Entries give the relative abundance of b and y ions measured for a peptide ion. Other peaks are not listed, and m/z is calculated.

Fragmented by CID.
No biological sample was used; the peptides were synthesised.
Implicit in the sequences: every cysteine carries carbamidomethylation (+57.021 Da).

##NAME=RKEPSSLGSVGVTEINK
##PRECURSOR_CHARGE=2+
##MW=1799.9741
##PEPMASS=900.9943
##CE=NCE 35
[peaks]
> 261.156 4 y2
> 285.203 9 b2
> 374.240 19 y3
> 414.246 27 b3
> 428.238 1 b8++
> 430.248 4 y8++
> 471.754 6 b9++
> 502.275 11 y10++
> 503.282 11 y4
> 511.299 3 b4
> 521.288 2 b10++
> 549.799 4 b11++
> 598.331 8 b5
> 599.333 13 b12++
> 602.333 19 y12++
> 604.330 31 y5
> 649.857 5 b13++
> 685.363 13 b6
> 694.375 5 y14++
> 703.398 11 y6
> 714.378 30 b14++
> 758.896 1 y15++
> 760.420 53 y7
> 770.920 53 b15++
> 798.447 32 b7
> 827.942 100 b16++
> 855.468 26 b8
> 859.488 27 y8
> 942.500 16 b9
> 946.520 7 y9
> 1003.542 17 y10
> 1041.569 60 b10
> 1098.590 16 b11
> 1116.626 10 y11
> 1197.659 66 b12
> 1203.658 10 y12
> 1290.690 2 y13
> 1298.706 14 b13
> 1387.743 48 y14
> 1427.749 61 b14
> 1516.785 6 y15
> 1540.833 46 b15
> 1644.880 3 y16
> 1654.876 8 b16

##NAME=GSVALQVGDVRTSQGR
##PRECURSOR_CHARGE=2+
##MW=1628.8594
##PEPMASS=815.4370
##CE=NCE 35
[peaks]
> 232.140 1 y2
> 244.129 1 b3
> 315.166 4 b4
> 360.199 1 y3
> 428.250 4 b5
> 447.231 4 y4
> 459.741 1 y8++
> 488.252 2 y9++
> 548.279 14 y5
> 556.309 5 b6
> 592.325 2 b12++
> 601.815 4 y11++
> 635.841 1 b13++
> 655.377 11 b7
> 658.357 7 y12++
> 693.876 7 y13++
> 699.870 1 b14++
> 704.380 3 y6
> 712.399 2 b8
> 728.381 2 b15++
> 743.410 15 y14++
> 803.448 100 y7
> 827.426 9 b9
> 918.475 4 y8
> 926.494 1 b10
> 975.497 8 y9
> 1074.565 4 y10
> 1082.595 8 b11
> 1183.643 2 b12
> 1202.624 3 y11
> 1270.675 3 b13
> 1315.708 1 y12
> 1386.745 1 y13
> 1398.734 2 b14
> 1455.755 7 b15

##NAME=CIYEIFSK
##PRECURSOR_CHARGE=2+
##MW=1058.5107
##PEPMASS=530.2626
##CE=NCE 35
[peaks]
> 234.145 3 y2
> 247.652 1 y4++
> 274.122 20 b2
> 381.213 9 y3
> 393.705 3 y6++
> 437.185 4 b3
> 450.247 1 y7++
> 494.297 8 y4
> 566.228 3 b4
> 623.340 13 y5
> 679.312 3 b5
> 786.403 100 y6
> 826.380 2 b6
> 899.487 1 y7
> 913.412 1 b7

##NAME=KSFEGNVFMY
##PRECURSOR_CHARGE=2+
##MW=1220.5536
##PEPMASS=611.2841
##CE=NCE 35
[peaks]
> 182.081 20 y1
> 216.134 1 b2
> 275.137 1 b5++
> 313.122 38 y2
> 332.158 1 b6++
> 363.203 2 b3
> 381.693 1 b7++
> 455.227 8 b8++
> 460.190 21 y3
> 492.245 8 b4
> 520.747 47 b9++
> 549.267 3 b5
> 559.258 5 y4
> 663.310 4 b6
> 673.301 1 y5
> 730.323 4 y6
> 762.378 42 b7
> 859.365 2 y7
> 909.446 76 b8
> 1006.434 1 y8
> 1040.487 100 b9
> 1093.466 1 y9

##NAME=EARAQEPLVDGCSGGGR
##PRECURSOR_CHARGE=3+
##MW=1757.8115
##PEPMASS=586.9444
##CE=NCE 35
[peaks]
> 175.119 1 y1
> 179.098 1 b3++
> 201.087 1 b2
> 217.111 1 y5++
> 232.140 1 y2
> 289.162 4 y3
> 297.127 3 y6++
> 325.637 2 y7++
> 343.167 1 b6++
> 346.183 11 y4
> 357.188 1 b3
> 383.151 20 y8++
> 391.693 6 b7++
> 428.225 1 b4
> 432.685 46 y9++
> 433.215 46 y5
> 448.235 27 b8++
> 489.227 25 y10++
> 497.769 100 b9++
> 537.753 14 y11++
> 555.283 29 b10++
> 556.284 8 b5
> 593.246 6 y6
> 602.275 7 y12++
> 650.267 28 y7
> 663.809 13 b12++
> 666.304 1 y13++
> 685.326 15 b6
> 701.823 3 y14++
> 707.325 10 b13++
> 735.836 5 b14++
> 764.346 3 b15++
> 765.294 72 y8
> 779.873 2 y15++
> 782.379 1 b7
> 792.857 1 b16++
> 815.392 1 y16++
> 864.363 19 y9
> 895.463 16 b8
> 977.447 3 y10
> 994.532 6 b9
> 1074.500 1 y11
> 1109.559 1 b10
> 1166.580 1 b11

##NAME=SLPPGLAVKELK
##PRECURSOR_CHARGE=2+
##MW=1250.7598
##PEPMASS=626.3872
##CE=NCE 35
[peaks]
> 201.123 1 b2
> 260.197 2 y2
> 298.176 1 b3
> 344.224 1 y6++
> 389.239 1 y3
> 395.229 1 b4
> 429.276 1 y8++
> 432.271 1 b9++
> 452.250 1 b5
> 477.803 1 y9++
> 517.334 7 y4
> 526.329 100 y10++
> 553.334 1 b11++
> 565.334 1 b6
> 582.871 1 y11++
> 616.403 2 y5
> 636.372 1 b7
> 687.440 1 y6
> 735.440 1 b8
> 800.524 1 y7
> 857.545 1 y8
> 863.535 1 b9
> 954.598 3 y9
> 992.578 2 b10
> 1051.651 3 y10
> 1105.662 1 b11

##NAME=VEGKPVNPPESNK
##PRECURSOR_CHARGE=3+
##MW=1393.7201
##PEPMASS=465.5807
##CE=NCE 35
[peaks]
> 147.113 1 y1
> 229.118 12 b2
> 239.119 1 y4++
> 256.147 1 b5++
> 261.156 1 y2
> 286.140 1 b3
> 287.645 1 y5++
> 305.682 1 b6++
> 336.172 25 y6++
> 348.188 1 y3
> 362.703 3 b7++
> 393.193 2 y7++
> 411.229 3 b8++
> 414.235 1 b4
> 442.727 1 y8++
> 459.756 1 b9++
> 477.230 1 y4
> 491.254 2 y9++
> 511.287 1 b5
> 524.277 1 b10++
> 555.301 1 y10++
> 574.283 9 y5
> 583.812 100 y11++
> 610.356 2 b6
> 648.333 18 y12++
> 671.336 13 y6
> 724.399 10 b7
> 785.379 1 y7
> 821.452 1 b8
> 884.447 1 y8
> 981.500 2 y9
> 1047.547 1 b10
> 1109.595 1 y10